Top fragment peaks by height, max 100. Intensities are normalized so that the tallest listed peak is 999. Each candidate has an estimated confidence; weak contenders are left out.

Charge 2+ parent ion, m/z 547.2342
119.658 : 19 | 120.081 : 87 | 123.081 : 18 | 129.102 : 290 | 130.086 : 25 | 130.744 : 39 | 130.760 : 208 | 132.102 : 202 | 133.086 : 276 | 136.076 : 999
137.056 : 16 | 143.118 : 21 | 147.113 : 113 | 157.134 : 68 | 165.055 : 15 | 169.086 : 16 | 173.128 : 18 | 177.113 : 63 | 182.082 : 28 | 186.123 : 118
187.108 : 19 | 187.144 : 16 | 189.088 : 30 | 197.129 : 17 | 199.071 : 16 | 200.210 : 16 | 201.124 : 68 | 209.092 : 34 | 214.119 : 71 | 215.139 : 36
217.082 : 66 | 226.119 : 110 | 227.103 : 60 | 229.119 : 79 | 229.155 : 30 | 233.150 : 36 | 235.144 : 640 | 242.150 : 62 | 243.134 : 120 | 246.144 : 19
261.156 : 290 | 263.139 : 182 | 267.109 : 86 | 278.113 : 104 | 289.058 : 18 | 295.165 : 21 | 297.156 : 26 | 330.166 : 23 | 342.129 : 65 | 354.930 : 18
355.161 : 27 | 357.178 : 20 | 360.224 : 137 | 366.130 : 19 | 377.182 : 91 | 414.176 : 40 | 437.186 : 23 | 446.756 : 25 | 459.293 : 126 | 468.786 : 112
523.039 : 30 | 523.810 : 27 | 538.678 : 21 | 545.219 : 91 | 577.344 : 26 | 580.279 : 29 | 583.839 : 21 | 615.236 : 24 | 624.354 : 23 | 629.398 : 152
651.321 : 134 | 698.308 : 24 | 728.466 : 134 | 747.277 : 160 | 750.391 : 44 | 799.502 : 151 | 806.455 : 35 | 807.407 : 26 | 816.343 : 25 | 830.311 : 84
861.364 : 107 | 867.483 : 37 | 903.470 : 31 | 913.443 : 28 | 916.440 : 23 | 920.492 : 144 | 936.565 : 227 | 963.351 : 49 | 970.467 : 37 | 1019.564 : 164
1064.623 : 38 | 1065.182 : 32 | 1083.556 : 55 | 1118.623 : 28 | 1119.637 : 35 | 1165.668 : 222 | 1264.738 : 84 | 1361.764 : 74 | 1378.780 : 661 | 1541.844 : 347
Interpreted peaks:
132.102 → y1 +L
246.144 → y2 +N
267.109 → b2 +HE
414.176 → b3 +F
545.219 → b4 +M
747.277 → b6 +SD
229.119 → y2-NH3
330.166 → y3-NH3
830.311 → b7-H2O
120.081 → imm. F
Top hit: HEFMSDTNL
Probability: 90%
Modifications: none
Chemical formula: C46H68N12O17S
Calculated mass: 1092.4546 Da
Error: -0.7 ppm
Explained intensity: 9%
Cleavages seen: 6 of 8
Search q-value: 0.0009
Protein: Dedicator of cytokinesis protein 2 (DOCK2, Q92608)
Taxon: Homo sapiens
Observed mass: 1092.454 Da

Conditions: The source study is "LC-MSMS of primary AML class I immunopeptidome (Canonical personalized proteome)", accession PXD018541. The sample was prepared from Homo sapiens. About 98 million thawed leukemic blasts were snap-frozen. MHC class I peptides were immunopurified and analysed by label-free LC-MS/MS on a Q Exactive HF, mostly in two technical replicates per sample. Experimental condition: material: leukemic blasts; clinical group: acute myeloid leukemia; extract: MHC class I peptides. No protease step here; the peptides were measured undigested. The peptides were measured on Q Exactive HF.